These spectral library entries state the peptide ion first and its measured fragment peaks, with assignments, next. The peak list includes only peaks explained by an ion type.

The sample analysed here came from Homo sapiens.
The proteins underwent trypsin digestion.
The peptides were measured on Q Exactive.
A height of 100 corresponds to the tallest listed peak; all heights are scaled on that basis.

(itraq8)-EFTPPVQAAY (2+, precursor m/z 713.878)
101.0712|21.56 <immonium Q>
136.0756|20.06 <immonium Y>
143.0814|8.65 <int(AA)>
167.1177|3.41 <int(PP-CO)>
169.1335|10.94 <int(PV-CO)>
172.1080|7.73 <int(QA-CO)>
182.0804|36.84 <y1>
195.1122|5.50 <int(PP)>
197.1285|7.27 <int(PV)>
200.1029|14.88 <int(QA)>
253.1171|7.98 <y2>
271.1391|5.98 <int(QAA)>
294.1805|19.98 <int(PPV)>
305.2094|4.67 <intact tag>
325.1869|17.03 <int(PVQ)>
406.2581|4.05 <a1>
422.2395|53.91 <int(PPVQ)>
434.2516|41.26 <b1>
493.2762|11.43 <int(PPVQA)>
553.3265|9.43 <a2>
563.3110|4.31 <b2-H2O>
581.3195|31.64 <b2>
654.3719|10.50 <a3>
664.3575|88.43 <b3-H2O>
682.3676|100.00 <b3>
745.3878|6.93 <y7>
947.5422|5.80 <a6>
975.5405|25.88 <b6>
1103.5977|3.66 <b7>
Match confidence: 99%